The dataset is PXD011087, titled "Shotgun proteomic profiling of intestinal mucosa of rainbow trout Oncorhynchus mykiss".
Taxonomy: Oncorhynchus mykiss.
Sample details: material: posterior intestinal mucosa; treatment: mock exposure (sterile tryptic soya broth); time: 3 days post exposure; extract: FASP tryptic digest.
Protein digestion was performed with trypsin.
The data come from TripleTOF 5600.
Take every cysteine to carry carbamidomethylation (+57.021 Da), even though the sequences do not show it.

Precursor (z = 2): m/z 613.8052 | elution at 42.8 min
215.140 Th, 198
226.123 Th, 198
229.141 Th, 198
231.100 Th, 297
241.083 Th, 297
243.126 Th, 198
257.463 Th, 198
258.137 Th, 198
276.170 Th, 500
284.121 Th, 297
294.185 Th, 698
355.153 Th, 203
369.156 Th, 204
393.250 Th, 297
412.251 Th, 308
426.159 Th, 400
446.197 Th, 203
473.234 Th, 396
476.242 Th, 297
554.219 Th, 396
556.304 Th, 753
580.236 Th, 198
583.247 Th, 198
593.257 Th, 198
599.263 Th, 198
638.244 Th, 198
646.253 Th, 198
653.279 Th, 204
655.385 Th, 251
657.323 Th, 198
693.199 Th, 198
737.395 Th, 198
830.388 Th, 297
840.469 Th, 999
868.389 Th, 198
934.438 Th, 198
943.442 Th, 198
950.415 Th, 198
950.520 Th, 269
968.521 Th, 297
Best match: EEQGQVYVFK
Probability correct: 0.99
Molecular formula: C56H83N13O18 | Calculated mass: 1225.5979 Da | Mass error: -1.7 ppm | Intensity explained: 49% | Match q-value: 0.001 | Measured neutral mass: 1225.596 Da
Fragment ions: 231.100 a2, 241.083 b2-H2O, 276.170 y2-H2O, 294.185 y2, 393.250 y3, 426.159 b4-H2O, 476.242 y8-NH3²⁺, 554.219 b5-H2O, 556.304 y4, 653.279 b6-H2O, 655.385 y5, 840.469 y7, 968.521 y8